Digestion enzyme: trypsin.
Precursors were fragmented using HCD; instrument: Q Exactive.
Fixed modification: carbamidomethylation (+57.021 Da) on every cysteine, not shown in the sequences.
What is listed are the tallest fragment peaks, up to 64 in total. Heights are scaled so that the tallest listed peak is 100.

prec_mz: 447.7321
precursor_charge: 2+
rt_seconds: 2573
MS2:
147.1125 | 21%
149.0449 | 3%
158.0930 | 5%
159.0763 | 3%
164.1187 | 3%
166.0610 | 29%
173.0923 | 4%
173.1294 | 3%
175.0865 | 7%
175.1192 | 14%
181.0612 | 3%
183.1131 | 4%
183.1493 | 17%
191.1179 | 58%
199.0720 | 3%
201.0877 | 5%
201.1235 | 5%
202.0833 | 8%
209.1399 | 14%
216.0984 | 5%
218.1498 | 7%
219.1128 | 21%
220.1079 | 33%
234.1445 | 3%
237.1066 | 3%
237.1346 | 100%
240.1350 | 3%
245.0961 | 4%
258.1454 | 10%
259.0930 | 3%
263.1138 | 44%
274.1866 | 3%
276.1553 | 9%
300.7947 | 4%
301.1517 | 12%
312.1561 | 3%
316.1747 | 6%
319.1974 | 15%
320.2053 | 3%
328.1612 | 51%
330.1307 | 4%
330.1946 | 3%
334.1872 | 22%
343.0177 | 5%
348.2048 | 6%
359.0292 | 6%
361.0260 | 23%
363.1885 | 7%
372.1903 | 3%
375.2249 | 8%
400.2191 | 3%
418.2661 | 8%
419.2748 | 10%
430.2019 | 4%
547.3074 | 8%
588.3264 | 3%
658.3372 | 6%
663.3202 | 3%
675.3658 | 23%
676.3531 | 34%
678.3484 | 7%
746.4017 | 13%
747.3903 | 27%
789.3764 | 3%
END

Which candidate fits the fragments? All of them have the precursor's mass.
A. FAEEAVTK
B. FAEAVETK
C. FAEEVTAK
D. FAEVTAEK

The answer is C. Ion types: b and y; matched: 6 for A, 5 for B, 8 for C and 6 for D.

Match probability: 99%
Fragment matches:
y1: 147.11
a2: 191.12
y2-NH3: 201.12
y2: 218.15
b2: 219.11
y3: 319.20
int. AEE: 330.13
y4: 418.27
y5: 547.31
y6-H2O: 658.34
y6: 676.35
y7: 747.39